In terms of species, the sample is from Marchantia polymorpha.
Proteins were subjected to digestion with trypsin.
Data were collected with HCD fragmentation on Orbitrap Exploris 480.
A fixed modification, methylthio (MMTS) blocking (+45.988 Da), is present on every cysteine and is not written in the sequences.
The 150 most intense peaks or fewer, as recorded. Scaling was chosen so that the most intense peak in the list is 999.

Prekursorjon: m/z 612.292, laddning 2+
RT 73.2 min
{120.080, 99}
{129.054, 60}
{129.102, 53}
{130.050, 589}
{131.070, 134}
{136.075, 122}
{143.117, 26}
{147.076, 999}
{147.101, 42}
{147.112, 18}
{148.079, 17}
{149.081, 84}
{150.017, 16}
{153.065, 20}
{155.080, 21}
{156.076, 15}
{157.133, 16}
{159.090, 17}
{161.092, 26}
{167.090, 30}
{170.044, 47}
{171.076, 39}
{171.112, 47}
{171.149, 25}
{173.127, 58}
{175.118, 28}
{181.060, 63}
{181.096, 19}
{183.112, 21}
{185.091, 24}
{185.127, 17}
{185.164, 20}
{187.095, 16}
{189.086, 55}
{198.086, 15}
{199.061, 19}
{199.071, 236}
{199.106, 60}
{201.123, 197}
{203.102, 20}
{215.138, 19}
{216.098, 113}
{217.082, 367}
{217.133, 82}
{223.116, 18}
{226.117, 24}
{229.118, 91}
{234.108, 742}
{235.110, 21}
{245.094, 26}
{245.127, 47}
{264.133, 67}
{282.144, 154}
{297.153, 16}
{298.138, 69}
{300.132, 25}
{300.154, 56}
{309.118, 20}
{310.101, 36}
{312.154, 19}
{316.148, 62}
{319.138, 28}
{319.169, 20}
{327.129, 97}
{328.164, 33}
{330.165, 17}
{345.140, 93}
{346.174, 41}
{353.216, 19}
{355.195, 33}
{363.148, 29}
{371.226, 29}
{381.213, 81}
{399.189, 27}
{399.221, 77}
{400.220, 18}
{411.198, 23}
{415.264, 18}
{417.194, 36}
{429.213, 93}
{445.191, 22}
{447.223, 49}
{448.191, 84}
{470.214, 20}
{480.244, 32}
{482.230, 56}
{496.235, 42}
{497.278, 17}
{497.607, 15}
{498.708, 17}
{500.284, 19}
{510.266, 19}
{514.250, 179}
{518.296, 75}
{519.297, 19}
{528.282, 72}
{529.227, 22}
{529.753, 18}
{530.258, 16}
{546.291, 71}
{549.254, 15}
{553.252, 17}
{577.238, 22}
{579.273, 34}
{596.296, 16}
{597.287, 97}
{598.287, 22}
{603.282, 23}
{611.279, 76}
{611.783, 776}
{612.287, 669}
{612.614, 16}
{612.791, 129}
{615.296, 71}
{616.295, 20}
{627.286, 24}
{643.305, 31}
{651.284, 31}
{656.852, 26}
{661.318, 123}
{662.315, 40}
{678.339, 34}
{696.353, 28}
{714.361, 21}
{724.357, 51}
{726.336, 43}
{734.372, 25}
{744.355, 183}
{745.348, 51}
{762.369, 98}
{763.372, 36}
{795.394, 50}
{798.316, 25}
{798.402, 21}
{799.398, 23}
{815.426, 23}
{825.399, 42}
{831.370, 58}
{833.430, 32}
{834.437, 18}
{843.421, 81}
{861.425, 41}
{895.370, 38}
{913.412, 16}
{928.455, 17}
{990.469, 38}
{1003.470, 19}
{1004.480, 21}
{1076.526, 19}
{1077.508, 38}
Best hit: FPTTVDTVESQ
Confidence in the match: almost certain
Alternatives: none
Modifications: none; Theoretical neutral mass: 1222.5717 Da; Matched intensity: 54%; Bond coverage: 9 of 10; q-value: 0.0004; Species: Marchantia polymorpha; Stretches of unproven order: F1-P2
Fragment assignments: 120.08 immonium F, 130.05 y1-NH3, 147.08 y1, 148.08 y1+i, 171.11 PT-CO internal, 173.13 TV-CO internal, 181.10 PT-H2O internal, 183.11 TV-H2O internal, 185.09 TT-H2O internal, 199.11 PT internal, 201.12 TV internal, 203.10 TT internal, 216.10 y2-H2O, 217.08 y2-NH3, 217.13 a2, 229.12 VE internal, 234.11 y2, 235.11 y2+i, 245.13 b2, 282.14 PTT-H2O internal, 298.14 TVD-H2O internal, 300.15 PTT internal, 312.15 TVE-H2O internal, 316.15 TVD internal, 328.16 b3-H2O, 330.17 TVE internal, 345.14 y3-H2O, 346.17 b3, 363.15 y3, 399.22 PTTV internal, 400.22 PTTV internal+i, 417.19 TTVD internal, 429.21 b4-H2O, 445.19 y4-NH3, 447.22 b4, 514.25 PTTVD internal, 518.30 a5, 519.30 a5+i, 528.28 b5-H2O, 546.29 b5, 603.28 prec-H2O^2, 615.30 PTTVDT internal, 616.30 PTTVDT internal+i, 643.31 b6-H2O, 661.32 b6, 734.37 a7, 744.36 b7-H2O, 762.37 b7, 763.37 b7+i, 843.42 b8-H2O, 861.43 b8, 990.47 b9, 1077.51 b10